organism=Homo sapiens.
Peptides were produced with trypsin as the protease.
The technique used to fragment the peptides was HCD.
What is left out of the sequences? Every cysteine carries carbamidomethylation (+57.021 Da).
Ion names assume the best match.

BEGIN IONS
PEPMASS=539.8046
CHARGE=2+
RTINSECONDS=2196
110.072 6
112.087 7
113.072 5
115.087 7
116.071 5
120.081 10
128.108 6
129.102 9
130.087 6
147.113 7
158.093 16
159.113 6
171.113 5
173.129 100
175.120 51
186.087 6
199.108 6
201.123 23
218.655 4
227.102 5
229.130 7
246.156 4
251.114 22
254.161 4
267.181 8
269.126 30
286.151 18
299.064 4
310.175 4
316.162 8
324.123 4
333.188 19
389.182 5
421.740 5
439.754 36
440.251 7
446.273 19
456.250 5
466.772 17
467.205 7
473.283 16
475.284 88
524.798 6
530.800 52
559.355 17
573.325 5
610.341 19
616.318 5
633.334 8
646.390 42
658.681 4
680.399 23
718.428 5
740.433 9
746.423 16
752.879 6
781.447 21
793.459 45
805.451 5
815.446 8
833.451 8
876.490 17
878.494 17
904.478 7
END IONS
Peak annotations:
ion	m/z
y(1)	175.120
y(2)	246.156
y(3)	333.188
y(4)	446.273
y(5)	559.355
y(6)	646.390
y(7)	793.459
y(8)^2	475.284
b(2)	286.151
b(5)	633.334
b(6)	746.423
b(7)	833.451
b(8)	904.478
y(1)-NH3	158.093
y(2)-NH3	229.130
y(3)-NH3	316.162
y(8)-NH3^2	466.772
b(2)-NH3	269.126
b(5)-NH3	616.318
b(7)-H2O	815.446
a(6)	718.428
a(8)	876.490
precursor-H2O^2	530.800
int. SL-CO	173.129
int. SL	201.123
imm R-NH3	112.087
imm F	120.081
Possible peptides:
- ERFSLLSAR | 0.99
PTMs: none
Elemental formula: C47H79N15O14
Share of listed intensity explained: 67%
Bond coverage: 8 of 8
Organism: Homo sapiens
Observed mass: 1077.595 Da